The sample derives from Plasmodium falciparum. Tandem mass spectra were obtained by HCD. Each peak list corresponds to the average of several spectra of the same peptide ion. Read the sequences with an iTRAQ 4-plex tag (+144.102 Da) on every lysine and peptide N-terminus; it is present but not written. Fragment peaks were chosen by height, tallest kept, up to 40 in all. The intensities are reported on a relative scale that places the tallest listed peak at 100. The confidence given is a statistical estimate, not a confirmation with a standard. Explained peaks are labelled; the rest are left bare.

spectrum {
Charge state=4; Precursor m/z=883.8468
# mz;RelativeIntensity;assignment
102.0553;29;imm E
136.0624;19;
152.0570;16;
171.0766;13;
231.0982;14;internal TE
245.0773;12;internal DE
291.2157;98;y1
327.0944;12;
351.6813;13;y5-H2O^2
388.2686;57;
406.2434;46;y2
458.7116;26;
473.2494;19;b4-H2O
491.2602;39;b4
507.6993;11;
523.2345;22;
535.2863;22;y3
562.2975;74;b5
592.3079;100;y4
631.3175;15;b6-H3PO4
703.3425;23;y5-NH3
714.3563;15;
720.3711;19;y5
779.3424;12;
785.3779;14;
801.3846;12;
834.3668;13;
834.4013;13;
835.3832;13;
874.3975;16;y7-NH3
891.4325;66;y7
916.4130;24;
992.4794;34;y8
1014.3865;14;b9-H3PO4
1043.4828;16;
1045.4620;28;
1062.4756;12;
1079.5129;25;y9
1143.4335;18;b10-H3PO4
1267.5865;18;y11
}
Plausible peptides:
1) STSAAS(ph)T(ph)SDEIS(ph)GSEGPSTESTSTGNQGEDK	35%
2) STSAAS(ph)T(ph)SDEISGSEGPS(ph)TESTSTGNQGEDK	25%
3) STSAAST(ph)S(ph)DEIS(ph)GSEGPSTESTSTGNQGEDK	20%
4) STSAAST(ph)S(ph)DEISGSEGPS(ph)TESTSTGNQGEDK	15%
The fragments leave the site open.
Source protein: High molecular weight rhoptry protein 3 (RhopH3, Q8I395)
Protein's organism: Plasmodium falciparum